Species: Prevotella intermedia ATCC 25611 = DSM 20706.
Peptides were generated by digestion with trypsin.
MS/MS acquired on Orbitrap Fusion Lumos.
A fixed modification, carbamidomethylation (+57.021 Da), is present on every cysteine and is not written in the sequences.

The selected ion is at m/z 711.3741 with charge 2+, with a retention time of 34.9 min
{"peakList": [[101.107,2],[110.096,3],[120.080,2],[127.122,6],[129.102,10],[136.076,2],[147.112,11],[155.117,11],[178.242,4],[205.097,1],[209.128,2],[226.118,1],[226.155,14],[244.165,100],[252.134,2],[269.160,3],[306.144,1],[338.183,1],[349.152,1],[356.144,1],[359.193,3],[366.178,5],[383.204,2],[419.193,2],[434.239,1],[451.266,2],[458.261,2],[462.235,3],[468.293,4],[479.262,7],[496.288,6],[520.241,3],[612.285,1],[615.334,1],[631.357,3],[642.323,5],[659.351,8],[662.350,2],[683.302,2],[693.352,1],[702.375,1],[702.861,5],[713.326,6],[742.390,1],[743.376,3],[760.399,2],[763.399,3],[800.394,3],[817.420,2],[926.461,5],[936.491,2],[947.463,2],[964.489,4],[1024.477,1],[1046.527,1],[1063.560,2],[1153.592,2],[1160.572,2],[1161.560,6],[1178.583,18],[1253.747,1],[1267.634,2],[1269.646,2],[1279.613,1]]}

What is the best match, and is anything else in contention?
{"[+26.0157]-KNNLYTGFVDPK": 0.90}

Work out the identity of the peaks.
m/z 101.107: imm K
m/z 120.080: imm F
m/z 127.122: a1
m/z 129.102: y1-H2O
m/z 136.076: imm Y
m/z 147.112: y1
m/z 155.117: b1
m/z 205.097: int(GF)
m/z 226.155: y2-H2O
m/z 244.165: y2
m/z 252.134: b2-NH3
m/z 269.160: b2
m/z 306.144: int(TGF)
m/z 359.193: y3
m/z 366.178: b3-NH3
m/z 383.204: b3
m/z 419.193: int(GFVD)
m/z 458.261: y4
m/z 468.293: a4
m/z 479.262: b4-NH3
m/z 496.288: b4
m/z 631.357: a5
m/z 642.323: b5-NH3
m/z 659.351: b5
m/z 662.350: y6
m/z 702.375: p-H2O++
m/z 702.861: p-NH3++
m/z 742.390: b6-H2O
m/z 743.376: b6-NH3
m/z 760.399: b6
m/z 763.399: y7
m/z 800.394: b7-NH3
m/z 817.420: b7
m/z 926.461: y8
m/z 936.491: a8
m/z 947.463: b8-NH3
m/z 964.489: b8
m/z 1046.527: b9-NH3
m/z 1063.560: b9
m/z 1153.592: y10
m/z 1160.572: b10-H2O
m/z 1161.560: b10-NH3
m/z 1178.583: b10
m/z 1267.634: y11

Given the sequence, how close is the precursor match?
Theoretical m/z = 711.3748, thus error = -1.0 ppm.

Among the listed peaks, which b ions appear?
b1, b2, b3, b4, b5, b6, b7, b8, b9 and b10.

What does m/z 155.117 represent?
m/z 155.117: b1, the first residue (K), charge 1+.